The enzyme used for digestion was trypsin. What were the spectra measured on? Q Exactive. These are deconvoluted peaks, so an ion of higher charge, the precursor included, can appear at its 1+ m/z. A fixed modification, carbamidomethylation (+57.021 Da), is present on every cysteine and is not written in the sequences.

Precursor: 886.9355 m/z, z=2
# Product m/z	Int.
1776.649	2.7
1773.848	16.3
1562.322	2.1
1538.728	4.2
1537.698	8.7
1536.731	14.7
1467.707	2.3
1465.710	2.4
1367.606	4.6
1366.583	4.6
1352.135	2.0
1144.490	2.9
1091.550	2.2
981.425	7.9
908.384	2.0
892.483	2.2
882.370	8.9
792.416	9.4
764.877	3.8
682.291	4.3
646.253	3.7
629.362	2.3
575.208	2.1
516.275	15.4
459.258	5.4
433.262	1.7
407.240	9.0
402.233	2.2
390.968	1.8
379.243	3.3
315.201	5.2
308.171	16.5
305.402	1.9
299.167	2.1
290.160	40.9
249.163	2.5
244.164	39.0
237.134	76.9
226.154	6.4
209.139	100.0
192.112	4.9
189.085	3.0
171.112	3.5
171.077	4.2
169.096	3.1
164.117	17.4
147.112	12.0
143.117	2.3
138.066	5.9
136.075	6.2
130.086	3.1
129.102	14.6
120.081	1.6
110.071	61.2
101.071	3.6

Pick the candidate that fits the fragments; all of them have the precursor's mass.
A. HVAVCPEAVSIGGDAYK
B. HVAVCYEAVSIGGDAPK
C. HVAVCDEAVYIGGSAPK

(C)
b and y ions with a match: 6 for A, 8 for B and 16 for C.

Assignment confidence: 0.99
Fragment ions: imm. H at 110.071 | y1-H2O at 129.102 | y1-NH3 at 130.086 | imm. Y at 136.075 | int. VA-CO at 143.117 | y1 at 147.112 | int. AP at 169.096 | int. VA at 171.112 | a2 at 209.139 | y2-H2O at 226.154 | b2 at 237.134 | y2 at 244.164 | b3-H2O at 290.160 | b3 at 308.171 | y3 at 315.201 | a4 at 379.243 | y4 at 402.233 | b4 at 407.240 | y5 at 459.258 | y6 at 516.275 | y7 at 629.362 | b6 at 682.291 | y8 at 792.416 | b8 at 882.370 | b10 at 1144.490 | y14 at 1465.710 | y15 at 1536.731